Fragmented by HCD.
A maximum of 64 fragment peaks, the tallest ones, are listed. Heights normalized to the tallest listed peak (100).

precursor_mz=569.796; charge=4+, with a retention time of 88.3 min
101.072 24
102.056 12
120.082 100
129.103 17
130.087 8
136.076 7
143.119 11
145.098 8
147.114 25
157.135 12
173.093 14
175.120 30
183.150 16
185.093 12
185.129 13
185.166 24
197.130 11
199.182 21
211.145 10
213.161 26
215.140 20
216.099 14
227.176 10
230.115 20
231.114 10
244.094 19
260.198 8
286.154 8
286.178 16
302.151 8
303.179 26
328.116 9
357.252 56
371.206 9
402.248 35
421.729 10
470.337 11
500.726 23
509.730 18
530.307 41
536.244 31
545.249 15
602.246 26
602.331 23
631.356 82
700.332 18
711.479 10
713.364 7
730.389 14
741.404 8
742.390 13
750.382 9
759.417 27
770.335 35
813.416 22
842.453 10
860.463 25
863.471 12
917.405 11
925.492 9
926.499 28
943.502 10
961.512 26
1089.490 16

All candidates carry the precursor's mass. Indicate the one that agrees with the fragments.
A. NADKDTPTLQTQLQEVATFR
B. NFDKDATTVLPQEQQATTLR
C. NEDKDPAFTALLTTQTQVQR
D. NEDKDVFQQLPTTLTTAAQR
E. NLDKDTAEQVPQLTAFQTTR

Candidate C. Number of matched b and y ions: 1 for A, 1 for B, 15 for C, 4 for D and 2 for E.

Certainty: 99%
Peak identities:
- y1, 175.120
- y2, 303.179
- y3, 402.248
- y4, 530.307
- y5, 631.356
- y6, 759.417
- y7, 860.463
- y8, 961.512
- b2, 244.094
- b5, 602.246
- b7, 770.335
- b8, 917.405
- b9++, 509.730
- b10, 1089.490
- b10++, 545.249
- y2-NH3, 286.154
- y6-H2O, 741.404
- y6-NH3, 742.390
- y6-H2O++, 371.206
- y7-H2O, 842.453
- y7-H2O++, 421.729
- y8-H2O, 943.502
- b9-H2O++, 500.726
- b10-H2O++, 536.244
- b14-H2O++, 750.382
- a2, 216.099
- int. TA-CO, 145.098
- int. AL-CO, 157.135
- int. TA, 173.093
- int. AL, 185.129
- int. LT-H2O, 197.130
- int. LL-CO, 199.182
- int. LT, 215.140
- int. LL, 227.176
- int. TQ, 230.115
- int. TAL, 286.178
- imm. Q, 101.072
- imm. E, 102.056
- imm. F, 120.082